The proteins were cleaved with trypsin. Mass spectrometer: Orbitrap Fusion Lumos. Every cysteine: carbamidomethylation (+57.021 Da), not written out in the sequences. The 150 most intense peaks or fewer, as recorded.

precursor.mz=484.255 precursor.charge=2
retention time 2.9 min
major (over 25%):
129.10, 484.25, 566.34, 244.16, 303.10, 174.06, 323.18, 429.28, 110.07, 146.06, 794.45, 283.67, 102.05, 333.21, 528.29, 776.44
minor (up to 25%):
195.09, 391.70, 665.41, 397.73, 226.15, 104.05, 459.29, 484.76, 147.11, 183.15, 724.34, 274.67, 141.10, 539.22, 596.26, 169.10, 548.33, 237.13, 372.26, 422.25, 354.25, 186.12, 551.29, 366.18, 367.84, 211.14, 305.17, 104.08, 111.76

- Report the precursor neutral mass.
  966.495 Da, where the mass equals 2 times (m/z − 1.00728).

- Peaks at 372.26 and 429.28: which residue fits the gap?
  The gap comes to 57.02. The residue that fits is glycine (G), residue mass 57.02.

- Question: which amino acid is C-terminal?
  Lysine (K)

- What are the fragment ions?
  y(1) (147.11); y(2) (244.16); y(3) (372.26); y(4) (429.28); y(5) (566.34); y(5) 2+ (283.67); y(6) (665.41); y(6) 2+ (333.21); y(7) (794.45); y(7) 2+ (397.73); b(1) (174.06); b(2) (303.10); b(4) (539.22); b(5) (596.26); b(6) (724.34); y(1)-H2O (129.10); y(2)-H2O (226.15); y(3)-H2O (354.25); y(7)-H2O (776.44); a(1) (146.06); int(GK) (186.12); int(HG) (195.09); int(VH) (237.13); int(HGK) (323.18); int(EVH) (366.18); int(VHGK) (422.25); immonium E (102.05); immonium M (104.05); immonium H (110.07)

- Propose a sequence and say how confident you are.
  [Acetyl]-MEVHGKPK
Probability: 99%
Could also be: none